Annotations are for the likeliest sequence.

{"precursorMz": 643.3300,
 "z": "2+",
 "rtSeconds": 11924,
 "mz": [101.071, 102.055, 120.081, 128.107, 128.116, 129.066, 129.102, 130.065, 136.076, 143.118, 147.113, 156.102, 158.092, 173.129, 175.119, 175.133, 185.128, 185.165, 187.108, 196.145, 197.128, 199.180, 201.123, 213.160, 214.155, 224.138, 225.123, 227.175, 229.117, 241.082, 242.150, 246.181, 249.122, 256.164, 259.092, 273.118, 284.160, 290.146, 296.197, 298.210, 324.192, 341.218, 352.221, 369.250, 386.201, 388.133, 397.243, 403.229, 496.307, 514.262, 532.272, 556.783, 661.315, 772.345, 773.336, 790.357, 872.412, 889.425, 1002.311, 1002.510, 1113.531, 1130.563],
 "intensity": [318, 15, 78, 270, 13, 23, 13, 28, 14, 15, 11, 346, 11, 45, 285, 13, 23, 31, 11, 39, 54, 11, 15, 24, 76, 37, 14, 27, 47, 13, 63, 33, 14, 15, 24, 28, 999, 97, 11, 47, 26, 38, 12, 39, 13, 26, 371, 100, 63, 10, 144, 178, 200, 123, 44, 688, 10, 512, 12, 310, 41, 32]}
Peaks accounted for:
  175.119 y1
  290.146 y2
  403.229 y3
  532.272 y4
  661.315 y5
  790.357 y6
  889.425 y7
  1002.510 y8
  1130.563 y9
  156.102 b1
  284.160 b2
  397.243 b3
  496.307 b4
  158.092 y1-NH3
  273.118 y2-NH3
  386.201 y3-NH3
  514.262 y4-H2O
  772.345 y6-H2O
  773.336 y6-NH3
  1113.531 y9-NH3
  556.783 y9-H2O++
  128.107 a1
  256.164 a2
  369.250 a3
  185.165 internal-LV-CO
  201.123 internal-VE-CO
  213.160 internal-LV
  214.155 internal-QL-CO
  229.117 internal-VE
  241.082 internal-EE-H2O
  242.150 internal-QL
  259.092 internal-EE
  341.218 internal-QLV
  388.133 internal-EEE
  101.071 immonium Q
  102.055 immonium E
Best match: (ac)-IQLVEEELDR [0.90]
PTMs: acetylation on the N-terminus | Elemental formula: C55H92N14O21 | Explained intensity: 90%

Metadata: The sample was prepared from Homo sapiens. Recorded for this sample: material: prostate tissue, FFPE radical prostatectomy; method: Super-SILAC spike-in standard, Q Exactive; extract: whole cell protein extract, FASP digest, SAX fractionation. Digestion enzyme: trypsin. The experiment used HCD for fragmentation.